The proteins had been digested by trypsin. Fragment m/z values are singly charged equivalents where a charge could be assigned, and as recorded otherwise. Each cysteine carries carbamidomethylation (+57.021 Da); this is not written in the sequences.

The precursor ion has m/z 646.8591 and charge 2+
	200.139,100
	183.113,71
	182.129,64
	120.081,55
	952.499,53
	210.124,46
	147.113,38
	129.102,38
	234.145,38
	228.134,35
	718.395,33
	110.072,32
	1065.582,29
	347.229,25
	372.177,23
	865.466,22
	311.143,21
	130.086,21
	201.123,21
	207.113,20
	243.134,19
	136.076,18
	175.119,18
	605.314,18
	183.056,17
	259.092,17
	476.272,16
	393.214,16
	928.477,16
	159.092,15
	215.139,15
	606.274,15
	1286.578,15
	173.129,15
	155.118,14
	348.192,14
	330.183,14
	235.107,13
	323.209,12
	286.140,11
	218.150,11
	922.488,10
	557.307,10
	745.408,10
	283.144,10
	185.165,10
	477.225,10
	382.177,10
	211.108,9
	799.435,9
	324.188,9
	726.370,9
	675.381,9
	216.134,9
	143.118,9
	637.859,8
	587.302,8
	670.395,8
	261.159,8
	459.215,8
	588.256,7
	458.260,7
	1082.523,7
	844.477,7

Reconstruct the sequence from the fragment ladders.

From precursor m/z 646.8591 and charge 2+, the neutral mass comes to 1291.704 Da.

y series, C-terminal residue first, counted from water plus a proton (19.018):
y1 147.113: +128.095 = K
y2 234.145: +87.032 = S
y3 347.229: +113.084 = L/I
y4 476.272: +129.043 = E
y5 605.314: +129.042 = E
y6 718.395: +113.081 = L/I
y7 865.466: +147.071 = F
y8 952.499: +87.033 = S
y9 1065.582: +113.083 = L/I
From the last y ion to the whole peptide (MH+): 227.13 = perhaps A + R, or L/I + N, or Q + V (order unknown)

That gives [227.13 Da]LSFLEELSK; these steps do not settle the rest. Each L may be isoleucine.

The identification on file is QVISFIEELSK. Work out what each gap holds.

227.13 Da is QV, whose residues add up to 227.127.
Its calculated mass is 1291.702 Da, and the precursor gives 1291.704.

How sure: secure
Explained peaks: 200.139 a2; 183.113 int(IS-H2O); 120.081 imm(F); 952.499 y8; 210.124 b2-H2O; 147.113 y1; 129.102 y1-H2O; 234.145 y2; 228.134 b2; 718.395 y6; 1065.582 y9; 347.229 y3; 372.177 int(IEE); 865.466 y7; 130.086 y1-NH3; 201.123 int(IS); 207.113 int(SF-CO); 243.134 int(IE); 605.314 y5; 259.092 int(EE); 476.272 y4; 928.477 b8-H2O; 215.139 int(IE-CO); 173.129 int(IS-CO); 348.192 int(ISF); 330.183 int(ISF-H2O); 235.107 int(SF); 323.209 b3-H2O; 557.307 b5-H2O; 211.108 b2-NH3; 799.435 b7-H2O; 324.188 b3-NH3; 216.134 y2-H2O; 637.859 precursor-H2O++; 587.302 y5-H2O; 670.395 b6-H2O; 261.159 int(FI); 458.260 y4-H2O